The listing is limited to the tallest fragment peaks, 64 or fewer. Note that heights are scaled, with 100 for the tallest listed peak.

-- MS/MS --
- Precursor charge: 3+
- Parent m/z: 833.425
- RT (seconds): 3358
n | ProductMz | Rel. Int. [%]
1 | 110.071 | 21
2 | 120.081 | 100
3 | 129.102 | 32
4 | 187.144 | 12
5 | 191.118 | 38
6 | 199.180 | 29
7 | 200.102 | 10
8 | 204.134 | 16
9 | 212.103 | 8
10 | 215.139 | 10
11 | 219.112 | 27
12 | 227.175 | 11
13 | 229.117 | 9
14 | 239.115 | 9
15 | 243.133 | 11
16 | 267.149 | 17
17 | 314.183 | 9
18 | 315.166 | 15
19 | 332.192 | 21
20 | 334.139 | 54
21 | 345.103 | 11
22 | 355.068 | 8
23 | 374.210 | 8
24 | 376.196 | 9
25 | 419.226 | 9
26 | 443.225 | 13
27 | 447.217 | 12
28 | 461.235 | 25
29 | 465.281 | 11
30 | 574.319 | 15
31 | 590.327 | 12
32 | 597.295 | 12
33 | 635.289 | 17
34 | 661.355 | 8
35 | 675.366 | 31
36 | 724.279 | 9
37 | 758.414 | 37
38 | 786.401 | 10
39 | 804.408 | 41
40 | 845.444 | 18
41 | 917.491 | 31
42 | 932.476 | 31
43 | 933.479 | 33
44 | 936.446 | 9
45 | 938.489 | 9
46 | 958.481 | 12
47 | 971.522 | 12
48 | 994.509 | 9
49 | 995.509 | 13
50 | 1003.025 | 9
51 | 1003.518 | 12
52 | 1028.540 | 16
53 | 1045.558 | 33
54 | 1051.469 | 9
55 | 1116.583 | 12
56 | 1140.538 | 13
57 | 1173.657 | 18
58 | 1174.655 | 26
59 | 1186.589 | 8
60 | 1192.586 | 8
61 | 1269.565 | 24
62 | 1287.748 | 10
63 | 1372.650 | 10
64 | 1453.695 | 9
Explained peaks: H immonium (110.071) | F immonium (120.081) | y(1)-H2O (129.102) | internal-TL-CO (187.144) | a(2) (191.118) | internal-AQ (200.102) | y(2) (204.134) | internal-TL (215.139) | b(2) (219.112) | internal-DL (229.117) | internal-EL (243.133) | y(3)-H2O (314.183) | y(3)-NH3 (315.166) | y(3) (332.192) | b(3) (334.139) | y(4)-H2O (443.225) | y(4) (461.235) | y(5) (574.319) | b(11)^2+ (635.289) | y(6) (675.366) | y(7)-H2O (786.401) | y(7) (804.408) | y(8) (917.491) | y(9) (1045.558) | y(10) (1116.583) | b(10) (1140.538) | b(11) (1269.565) | b(13) (1453.695)
Top candidate: FADLVEQHAEELAQLETLEQGK
Probability: 90%
Alternatives: none found
Chemical formula: C109H172N28O39
Theoretical neutral mass: 2497.2336 Da
Explained intensity: 57%
Backbone bonds with an ion: 13 of 21
Neutral mass: 2497.253 Da
Residues whose order the peaks leave open: F1-A2, L4-E10, G21-K22

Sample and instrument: The sample was digested using trypsin. Instrument = Q Exactive; fragmentation = HCD.